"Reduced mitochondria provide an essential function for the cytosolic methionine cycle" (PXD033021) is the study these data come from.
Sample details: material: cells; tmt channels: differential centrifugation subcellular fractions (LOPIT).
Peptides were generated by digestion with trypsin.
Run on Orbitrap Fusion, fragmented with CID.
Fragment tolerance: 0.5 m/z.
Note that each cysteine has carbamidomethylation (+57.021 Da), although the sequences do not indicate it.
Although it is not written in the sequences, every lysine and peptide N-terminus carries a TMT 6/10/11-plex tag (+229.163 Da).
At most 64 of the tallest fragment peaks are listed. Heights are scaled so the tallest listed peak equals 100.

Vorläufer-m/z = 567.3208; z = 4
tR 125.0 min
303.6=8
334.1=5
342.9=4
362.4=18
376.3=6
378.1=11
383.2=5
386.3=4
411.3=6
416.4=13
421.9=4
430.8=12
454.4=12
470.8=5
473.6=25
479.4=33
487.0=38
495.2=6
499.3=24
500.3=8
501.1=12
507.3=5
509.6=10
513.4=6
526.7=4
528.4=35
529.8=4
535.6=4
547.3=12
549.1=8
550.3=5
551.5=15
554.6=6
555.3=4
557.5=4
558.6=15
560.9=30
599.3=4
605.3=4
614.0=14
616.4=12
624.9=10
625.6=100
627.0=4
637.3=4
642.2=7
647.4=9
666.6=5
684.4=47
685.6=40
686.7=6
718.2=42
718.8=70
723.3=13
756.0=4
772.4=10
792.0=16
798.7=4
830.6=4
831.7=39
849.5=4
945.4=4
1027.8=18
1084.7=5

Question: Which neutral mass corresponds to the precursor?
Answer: 2265.254 Da; that is (m/z − 1.00728) times 4.

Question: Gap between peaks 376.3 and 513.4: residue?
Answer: A residue mass of 137.1, that of histidine (H), matches the observed gap of 137.1.

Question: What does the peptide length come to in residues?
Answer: Its length is 15 residues.

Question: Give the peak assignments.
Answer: 376.3 y1 +K; 513.4 y2 +H; 723.3 y4 +PL; 362.4 y4^2+; 430.8 y5^2+ +H; 560.9 y7^2+ +M[+15.9949]L; 625.6 y8^2+ +E; 718.8 y9^2+ +W; 479.4 y9^3+; 792.0 y10^2+ +F; 528.4 y10^3+; 386.3 b2 +GV; 499.3 b3 +L; 684.4 b5 +AN; 831.7 b6 +F; 416.4 b6^2+; 509.6 b7^2+ +W; 647.4 b9^2+ +EM[+15.9949]; 772.4 b11^2+ +LH; 616.4 y8-H2O^2+

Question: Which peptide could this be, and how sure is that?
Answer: GVLANFWEM[+15.9949]LHPLHK
Chance of being right: 99%

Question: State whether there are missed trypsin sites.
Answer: It has none.

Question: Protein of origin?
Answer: Palmitoyltransferase (PAPYR_3631, A0ABQ8UM32), residues 344 to 358.

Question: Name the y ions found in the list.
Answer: y1, y2, y4, y5, y7, y8, y9 and y10.

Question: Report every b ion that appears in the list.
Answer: b2, b3, b5, b6, b7, b9 and b11.